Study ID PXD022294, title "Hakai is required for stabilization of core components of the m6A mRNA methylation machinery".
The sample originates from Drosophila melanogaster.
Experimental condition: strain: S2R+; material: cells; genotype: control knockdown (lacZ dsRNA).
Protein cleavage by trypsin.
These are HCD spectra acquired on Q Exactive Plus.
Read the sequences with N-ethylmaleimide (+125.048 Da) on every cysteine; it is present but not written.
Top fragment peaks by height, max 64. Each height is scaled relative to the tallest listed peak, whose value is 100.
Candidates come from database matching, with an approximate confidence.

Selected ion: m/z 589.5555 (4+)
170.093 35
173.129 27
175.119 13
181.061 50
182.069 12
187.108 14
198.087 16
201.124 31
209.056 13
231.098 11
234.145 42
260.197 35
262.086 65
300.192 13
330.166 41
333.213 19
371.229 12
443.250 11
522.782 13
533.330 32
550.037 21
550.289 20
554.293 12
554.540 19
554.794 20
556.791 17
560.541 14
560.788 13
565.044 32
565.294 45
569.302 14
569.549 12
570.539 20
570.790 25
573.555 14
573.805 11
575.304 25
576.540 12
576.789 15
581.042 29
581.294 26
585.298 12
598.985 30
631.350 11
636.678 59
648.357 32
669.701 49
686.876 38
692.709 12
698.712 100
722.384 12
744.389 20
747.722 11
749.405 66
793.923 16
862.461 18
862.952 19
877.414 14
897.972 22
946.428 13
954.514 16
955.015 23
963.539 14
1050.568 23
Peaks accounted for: 234.145 -> y2 +SK | 333.213 -> y3 +V | 533.330 -> y5 +SL | 648.357 -> y6 +D | 749.405 -> y7 +T | 963.539 -> y9 +TL | 1050.568 -> y10 +S | 686.876 -> y13++ +HGK | 744.389 -> y14++ +D | 793.923 -> y15++ +V | 862.461 -> y16++ +H | 575.304 -> y16+++ | 897.972 -> y17++ +A | 598.985 -> y17+++ | 954.514 -> y18++ +I | 636.678 -> y18+++ | 669.701 -> y19+++ +V | 698.712 -> y20+++ +S | 747.722 -> y21+++ +M(+15.99) | 262.086 -> b2 +NM(+15.99) | 198.087 -> b2-CH4SO | 573.555 -> p-CH4SO++++ | 585.298 -> p-NH3++++ | 173.129 -> internal SL-CO | 187.108 -> internal SV | 201.124 -> internal SL | 300.192 -> internal SVI | 330.166 -> internal LTD | 371.229 -> internal SVIA | 573.805 -> p-CH4SO++++ isotope | 955.015 -> y18++ isotope
Top hit: NM(+15.99)SVIAHVDHGKSTLTDSLVSK
Assignment confidence: 0.99
Mods: oxidation on M2 | Calculated monoisotopic mass: 2354.1900 Da | Backbone bonds with an ion: 16 of 21 | From protein: Eukaryotic translation elongation factor 2 (eEF2, P13060) | Protein positions: 21-42 | Taxon: Drosophila melanogaster | Measured neutral mass: 2354.193 Da | Order not shown by the fragments: H10-K12, T14-L15, S18-L19, S21-K22